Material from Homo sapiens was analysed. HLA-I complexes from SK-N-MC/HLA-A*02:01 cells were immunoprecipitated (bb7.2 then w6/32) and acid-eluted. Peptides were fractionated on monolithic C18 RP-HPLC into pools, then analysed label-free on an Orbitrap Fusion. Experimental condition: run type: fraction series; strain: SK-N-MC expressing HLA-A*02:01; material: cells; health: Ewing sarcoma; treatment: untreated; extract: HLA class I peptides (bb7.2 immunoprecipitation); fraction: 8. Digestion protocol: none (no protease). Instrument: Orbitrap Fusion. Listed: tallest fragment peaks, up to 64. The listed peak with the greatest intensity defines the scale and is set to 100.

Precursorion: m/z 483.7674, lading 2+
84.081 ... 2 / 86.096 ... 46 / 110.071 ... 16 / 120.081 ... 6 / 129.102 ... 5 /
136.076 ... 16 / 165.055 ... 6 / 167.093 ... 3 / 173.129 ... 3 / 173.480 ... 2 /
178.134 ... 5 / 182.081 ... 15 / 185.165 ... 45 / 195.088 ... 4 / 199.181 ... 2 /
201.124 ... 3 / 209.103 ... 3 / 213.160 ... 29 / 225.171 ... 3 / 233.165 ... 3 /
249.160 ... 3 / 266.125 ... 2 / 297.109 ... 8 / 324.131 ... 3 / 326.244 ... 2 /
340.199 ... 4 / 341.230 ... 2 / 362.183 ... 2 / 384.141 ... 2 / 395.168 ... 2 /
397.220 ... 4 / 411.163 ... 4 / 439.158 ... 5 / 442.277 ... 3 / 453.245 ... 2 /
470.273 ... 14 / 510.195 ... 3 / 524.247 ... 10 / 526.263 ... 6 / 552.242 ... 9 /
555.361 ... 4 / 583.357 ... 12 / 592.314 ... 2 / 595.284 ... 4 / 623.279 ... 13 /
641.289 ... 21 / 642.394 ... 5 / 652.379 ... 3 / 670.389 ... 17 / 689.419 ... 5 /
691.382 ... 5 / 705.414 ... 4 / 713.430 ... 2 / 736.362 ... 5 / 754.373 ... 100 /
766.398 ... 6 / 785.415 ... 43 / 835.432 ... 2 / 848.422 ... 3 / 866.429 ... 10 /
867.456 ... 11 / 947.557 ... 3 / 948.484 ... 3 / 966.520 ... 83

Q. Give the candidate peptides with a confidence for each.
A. VILDEGHAI
Confidence: 0.99

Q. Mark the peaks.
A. 86.096 = L/I immonium, 110.071 = H immonium, 167.093 = int(GH-28), 185.165 = a2, 195.088 = int(GH), 209.103 = int(HA), 213.160 = b2, 266.125 = int(GHA), 324.131 = int(EGH), 326.244 = b3, 340.199 = y3, 395.168 = int(EGHA), 397.220 = y4, 439.158 = int(DEGH), 526.263 = y5, 623.279 = y6-18, 641.289 = y6, 736.362 = y7-18, 754.373 = y7, 835.432 = b8, 867.456 = y8, 966.520 = precursor
Probably mixed in: RLAELSDY (2+), giving 182.081 = y1, 297.109 = y2, 341.230 = b3, 384.141 = y3, 470.273 = b4, 583.357 = b5, 670.389 = b6, 785.415 = b7